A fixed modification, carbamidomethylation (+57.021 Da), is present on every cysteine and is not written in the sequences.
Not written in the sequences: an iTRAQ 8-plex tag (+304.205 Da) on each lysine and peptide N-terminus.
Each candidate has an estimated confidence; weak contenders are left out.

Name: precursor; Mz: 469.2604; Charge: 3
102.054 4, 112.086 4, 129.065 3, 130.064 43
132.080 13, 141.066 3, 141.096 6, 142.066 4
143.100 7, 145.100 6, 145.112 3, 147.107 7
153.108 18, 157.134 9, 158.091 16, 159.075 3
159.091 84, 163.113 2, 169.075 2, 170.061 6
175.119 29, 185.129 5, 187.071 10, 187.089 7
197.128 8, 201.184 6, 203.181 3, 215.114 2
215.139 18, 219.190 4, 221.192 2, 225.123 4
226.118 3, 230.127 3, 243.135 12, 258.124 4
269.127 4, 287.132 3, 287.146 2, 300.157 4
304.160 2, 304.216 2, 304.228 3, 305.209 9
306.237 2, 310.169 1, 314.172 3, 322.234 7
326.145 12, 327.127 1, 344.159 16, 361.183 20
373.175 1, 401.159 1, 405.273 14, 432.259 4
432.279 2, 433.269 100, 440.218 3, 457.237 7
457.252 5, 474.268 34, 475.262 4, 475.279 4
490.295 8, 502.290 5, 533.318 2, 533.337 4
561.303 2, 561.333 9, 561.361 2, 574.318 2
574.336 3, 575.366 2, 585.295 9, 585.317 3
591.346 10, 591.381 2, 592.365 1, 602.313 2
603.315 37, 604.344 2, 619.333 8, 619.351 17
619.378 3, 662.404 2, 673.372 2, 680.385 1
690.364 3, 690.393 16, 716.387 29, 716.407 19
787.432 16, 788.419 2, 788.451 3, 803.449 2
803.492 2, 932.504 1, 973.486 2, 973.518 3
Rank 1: QWALEIGER, 99%
Chemical formula: C56[13C]7H100N17[15N]O18; Calculated mass: 1404.7668 Da; Intensity explained: 63%; Measured neutral mass: 1404.759 Da; Residues whose order the peaks leave open: none
Peak annotations: 102.054 -> imm(E); 112.086 -> imm(R-NH3); 157.134 -> internal AL-CO; 158.091 -> y1-NH3; 159.075 -> internal GE-CO; 159.091 -> imm(W); 175.119 -> y1; 185.129 -> internal AL; 187.071 -> internal GE; 215.139 -> internal LE-CO; 225.123 -> internal LE-H2O; 230.127 -> internal WA-CO; 243.135 -> internal LE; 258.124 -> internal WA; 287.132 -> y2-NH3; 300.157 -> internal EIG; 304.160 -> y2; 314.172 -> internal ALE; 344.159 -> y3-NH3; 361.183 -> y3; 405.273 -> a1; 433.269 -> b1; 457.237 -> y4-NH3; 474.268 -> y4; 585.295 -> y5-H2O; 591.346 -> a2; 602.313 -> b2-NH3; 603.315 -> y5; 619.351 -> b2; 662.404 -> a3; 673.372 -> b3-NH3; 690.393 -> b3; 716.387 -> y6; 787.432 -> y7; 932.504 -> b5; 973.518 -> y8

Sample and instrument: Organism: Arachis hypogaea. enzyme=trypsin. The measurements were made on TripleTOF 5600.